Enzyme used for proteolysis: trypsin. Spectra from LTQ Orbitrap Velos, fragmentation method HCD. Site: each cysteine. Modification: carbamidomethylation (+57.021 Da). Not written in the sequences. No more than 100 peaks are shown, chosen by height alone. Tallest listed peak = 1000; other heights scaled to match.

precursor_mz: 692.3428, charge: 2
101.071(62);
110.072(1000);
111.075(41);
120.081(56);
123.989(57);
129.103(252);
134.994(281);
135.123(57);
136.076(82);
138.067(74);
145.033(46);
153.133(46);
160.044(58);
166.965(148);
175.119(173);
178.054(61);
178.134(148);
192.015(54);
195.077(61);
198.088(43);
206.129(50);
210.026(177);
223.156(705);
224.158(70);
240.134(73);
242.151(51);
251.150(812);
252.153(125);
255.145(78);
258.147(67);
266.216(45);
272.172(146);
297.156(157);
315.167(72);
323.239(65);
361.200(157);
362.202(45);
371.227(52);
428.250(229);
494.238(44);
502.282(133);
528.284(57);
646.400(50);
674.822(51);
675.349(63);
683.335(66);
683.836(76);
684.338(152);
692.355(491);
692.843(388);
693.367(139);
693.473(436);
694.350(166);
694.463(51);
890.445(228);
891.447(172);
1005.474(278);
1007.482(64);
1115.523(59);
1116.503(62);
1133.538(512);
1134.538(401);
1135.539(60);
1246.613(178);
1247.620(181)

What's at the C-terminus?
The residue is arginine (R).

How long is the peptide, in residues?
12 residues.

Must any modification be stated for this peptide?
The answer is no.

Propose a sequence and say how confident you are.
  HLQDNTFAANPR, 0.99

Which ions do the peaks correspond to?
imm(Q) 101.07, imm(H) 110.07, imm(H) 13C 111.08, imm(F) 120.08, y1 175.12, a2 223.16, a2 13C 224.16, int LQ 242.15, b2 251.15, b2 13C 252.15, y2-NH3 255.15, y2 272.17, b3-H2O 361.20, b3-H2O 13C 362.20, b4 494.24, y5 528.28, y6 675.35, prec-H2O 2+ 683.34, prec-NH3 2+ 683.84, y8 890.45, y8 13C 891.45, y9 1005.47, y10-H2O 1115.52, y10-NH3 1116.50, y10 1133.54, y10 13C 1134.54, y10 13C2 1135.54, y11 1246.61, y11 13C 1247.62